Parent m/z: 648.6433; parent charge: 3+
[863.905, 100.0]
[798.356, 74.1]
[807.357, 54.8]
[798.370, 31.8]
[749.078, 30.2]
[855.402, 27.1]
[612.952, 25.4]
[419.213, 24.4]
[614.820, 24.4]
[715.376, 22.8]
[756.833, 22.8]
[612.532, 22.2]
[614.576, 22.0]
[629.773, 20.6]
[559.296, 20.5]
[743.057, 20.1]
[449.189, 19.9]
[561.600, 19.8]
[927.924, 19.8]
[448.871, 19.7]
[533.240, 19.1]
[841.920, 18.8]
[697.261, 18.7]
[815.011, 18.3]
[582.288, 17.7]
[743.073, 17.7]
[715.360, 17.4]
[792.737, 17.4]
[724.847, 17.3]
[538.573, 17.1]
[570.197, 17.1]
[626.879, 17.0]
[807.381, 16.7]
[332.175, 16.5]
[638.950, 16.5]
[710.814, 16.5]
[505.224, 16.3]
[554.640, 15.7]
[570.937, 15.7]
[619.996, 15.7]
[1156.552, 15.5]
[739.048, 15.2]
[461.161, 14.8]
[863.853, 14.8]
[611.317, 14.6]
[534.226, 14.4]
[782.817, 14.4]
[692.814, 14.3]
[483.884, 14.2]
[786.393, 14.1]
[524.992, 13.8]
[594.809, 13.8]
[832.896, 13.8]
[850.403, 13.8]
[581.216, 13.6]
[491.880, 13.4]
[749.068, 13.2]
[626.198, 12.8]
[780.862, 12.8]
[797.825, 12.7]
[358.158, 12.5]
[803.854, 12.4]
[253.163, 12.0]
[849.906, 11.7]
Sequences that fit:
1) PPHSPPKGPEEDDETIQA	90%
Calculated monoisotopic mass: 1942.8908 Da; Precursor mass error: +8.8 ppm; Bond coverage: 5 of 17; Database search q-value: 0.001; From protein: Evolutionarily conserved signaling intermediate in Toll pathway, mitochondrial (Ecsit, Q9QZH6); Location: 411-428; Order not fixed by the main ion series: P1-H3, S4-E14
Identified fragments:
[863.905, 100.0] = b16²⁺
[798.356, 74.1] = b15-H2O²⁺
[807.357, 54.8] = b15²⁺
[798.370, 31.8] = ?
[749.078, 30.2] = ?
[855.402, 27.1] = b16-NH3²⁺
[612.952, 25.4] = ?
[419.213, 24.4] = ?
[614.820, 24.4] = ?
[715.376, 22.8] = ?
[756.833, 22.8] = b14²⁺
[612.532, 22.2] = ?
[614.576, 22.0] = ?
[629.773, 20.6] = ?
[559.296, 20.5] = ?
[743.057, 20.1] = ?
[449.189, 19.9] = ?
[561.600, 19.8] = ?
[927.924, 19.8] = b17²⁺
[448.871, 19.7] = ?
[533.240, 19.1] = ?
[841.920, 18.8] = ?
[697.261, 18.7] = ?
[815.011, 18.3] = ?
[582.288, 17.7] = ?
[743.073, 17.7] = ?
[715.360, 17.4] = ?
[792.737, 17.4] = ?
[724.847, 17.3] = ?
[538.573, 17.1] = ?
[570.197, 17.1] = ?
[626.879, 17.0] = ?
[807.381, 16.7] = ?
[332.175, 16.5] = b3
[638.950, 16.5] = ?
[710.814, 16.5] = ?
[505.224, 16.3] = ?
[554.640, 15.7] = ?
[570.937, 15.7] = ?
[619.996, 15.7] = ?
[1156.552, 15.5] = ?
[739.048, 15.2] = ?
[461.161, 14.8] = ?
[863.853, 14.8] = ?
[611.317, 14.6] = ?
[534.226, 14.4] = ?
[782.817, 14.4] = ?
[692.814, 14.3] = ?
[483.884, 14.2] = ?
[786.393, 14.1] = ?
[524.992, 13.8] = ?
[594.809, 13.8] = ?
[832.896, 13.8] = ?
[850.403, 13.8] = ?
[581.216, 13.6] = ?
[491.880, 13.4] = ?
[749.068, 13.2] = ?
[626.198, 12.8] = ?
[780.862, 12.8] = ?
[797.825, 12.7] = ?
[358.158, 12.5] = ?
[803.854, 12.4] = ?
[253.163, 12.0] = ?
[849.906, 11.7] = ?

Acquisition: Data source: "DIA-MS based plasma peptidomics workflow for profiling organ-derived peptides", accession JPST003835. The sample analysed here came from Mus musculus. Sample conditions: material: liver; extract: endogenous peptide extract. Measurement was carried out with no protease digestion. MS/MS acquired on timsTOF HT.